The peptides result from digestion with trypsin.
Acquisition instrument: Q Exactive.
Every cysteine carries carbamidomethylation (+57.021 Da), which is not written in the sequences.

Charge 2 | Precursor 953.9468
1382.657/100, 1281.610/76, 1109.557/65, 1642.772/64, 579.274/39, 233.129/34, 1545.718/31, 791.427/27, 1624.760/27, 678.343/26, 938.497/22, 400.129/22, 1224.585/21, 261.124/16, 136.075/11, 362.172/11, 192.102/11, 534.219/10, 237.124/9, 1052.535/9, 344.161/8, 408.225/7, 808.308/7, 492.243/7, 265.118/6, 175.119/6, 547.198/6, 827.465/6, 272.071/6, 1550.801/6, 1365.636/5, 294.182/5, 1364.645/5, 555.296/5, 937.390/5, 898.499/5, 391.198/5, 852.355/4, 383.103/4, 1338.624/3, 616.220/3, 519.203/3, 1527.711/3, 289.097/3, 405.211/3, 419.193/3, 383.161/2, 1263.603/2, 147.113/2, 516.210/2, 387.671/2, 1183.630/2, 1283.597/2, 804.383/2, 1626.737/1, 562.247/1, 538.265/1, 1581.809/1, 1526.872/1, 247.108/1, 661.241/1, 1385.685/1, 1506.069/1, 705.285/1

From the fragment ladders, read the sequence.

Since the precursor at m/z 953.9468 has charge 2+, its neutral mass is 1905.879 Da.

y ladder (C-terminus first), start = water + proton (19.018):
y1 175.119: +156.101 = R
y3 405.211: +230.092 = maybe E + T, or M + V; order not shown
y4 492.243: +87.032 = S
y5 579.274: +87.031 = S
y6 678.343: +99.069 = V
y7 791.427: +113.084 = L/I
y8 938.497: +147.070 = F
y9 1052.535: +114.038 = N
y10 1109.557: +57.022 = G
y11 1224.585: +115.028 = D
y12 1281.610: +57.025 = G
y13 1382.657: +101.047 = T
y14 1545.718: +163.061 = Y
y15 1642.772: +97.054 = P
Gap between the last y ion and the whole peptide (MH+): 264.11 = maybe T + Y; order not shown

b fragments, read from the N-terminus, starting with one proton (1.007):
b2 265.118: +264.111 = maybe T + Y; order not shown
b3 362.172: +97.054 = P

Result: <gap 264.111>PYTGDGNFLVSS<gap 230.092>R, incomplete where a mass is shown. L is written for L/I.

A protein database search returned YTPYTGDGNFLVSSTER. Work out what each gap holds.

264.111 Da is YT, whose residues add up to 264.111.
230.092 Da is TE, whose residues add up to 230.090.
Calculated mass 1905.874 Da; observed 1905.879 Da.

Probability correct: 0.99
Fragment matches: 136.075 (immonium Y), 175.119 (y1), 233.129 (PY-CO internal), 237.124 (a2), 247.108 (b2-H2O), 261.124 (PY internal), 265.118 (b2), 344.161 (b3-H2O), 362.172 (b3), 405.211 (y3), 419.193 (PYTG internal), 492.243 (y4), 534.219 (PYTGD internal), 562.247 (y5-NH3), 579.274 (y5), 678.343 (y6), 791.427 (y7), 938.497 (y8), 1052.535 (y9), 1109.557 (y10), 1224.585 (y11), 1263.603 (y12-H2O), 1281.610 (y12), 1364.645 (y13-H2O), 1365.636 (y13-NH3), 1382.657 (y13), 1527.711 (y14-H2O), 1545.718 (y14), 1624.760 (y15-H2O), 1642.772 (y15)